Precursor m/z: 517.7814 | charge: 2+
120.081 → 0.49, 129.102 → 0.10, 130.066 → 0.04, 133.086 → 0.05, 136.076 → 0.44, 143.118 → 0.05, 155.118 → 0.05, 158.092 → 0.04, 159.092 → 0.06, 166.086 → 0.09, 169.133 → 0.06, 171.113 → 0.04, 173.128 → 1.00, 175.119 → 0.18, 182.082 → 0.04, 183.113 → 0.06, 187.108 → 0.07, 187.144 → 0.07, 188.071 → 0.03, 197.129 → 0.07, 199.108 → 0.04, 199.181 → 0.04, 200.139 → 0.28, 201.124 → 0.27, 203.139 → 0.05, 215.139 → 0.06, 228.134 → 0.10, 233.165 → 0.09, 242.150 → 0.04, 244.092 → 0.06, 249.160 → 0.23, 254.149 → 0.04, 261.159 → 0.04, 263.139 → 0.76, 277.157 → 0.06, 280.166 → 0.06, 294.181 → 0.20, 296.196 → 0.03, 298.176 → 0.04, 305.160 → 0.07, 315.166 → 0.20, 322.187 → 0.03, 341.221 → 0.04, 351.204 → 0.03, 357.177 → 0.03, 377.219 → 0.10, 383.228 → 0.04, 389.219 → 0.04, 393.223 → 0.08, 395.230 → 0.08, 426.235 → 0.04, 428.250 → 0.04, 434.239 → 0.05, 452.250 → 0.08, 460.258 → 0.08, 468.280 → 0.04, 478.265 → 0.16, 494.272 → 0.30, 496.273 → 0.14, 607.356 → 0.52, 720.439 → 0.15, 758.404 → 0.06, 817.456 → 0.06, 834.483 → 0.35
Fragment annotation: y3 393.223; y4 494.272; y5 607.356; y6 720.439; y7 834.483; y1-H2O 129.102; y7-NH3 817.456
Leading candidate: AENILTVM(ox)K
ID confidence: almost certain
PTMs: oxidation on M8
Molecular formula: C44H79N11O15S
Mass error: +0.4 ppm
Intensity explained: 19%
Cleavages seen: 5 of 8
Taxon: Mus musculus
Observed mass: 1033.548 Da
Stretches of unproven order: A1-E2, V7-K9

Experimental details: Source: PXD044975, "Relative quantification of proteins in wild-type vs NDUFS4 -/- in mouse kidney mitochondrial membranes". Species: Mus musculus. Sample conditions: material: kidney mitochondrial membranes; genotype: Ndufs4 knockout (-/-); health: Leigh syndrome model; time: age 4-5 weeks. Digest: trypsin. Peptides were fragmented with HCD and the spectra were recorded on Q Exactive HF.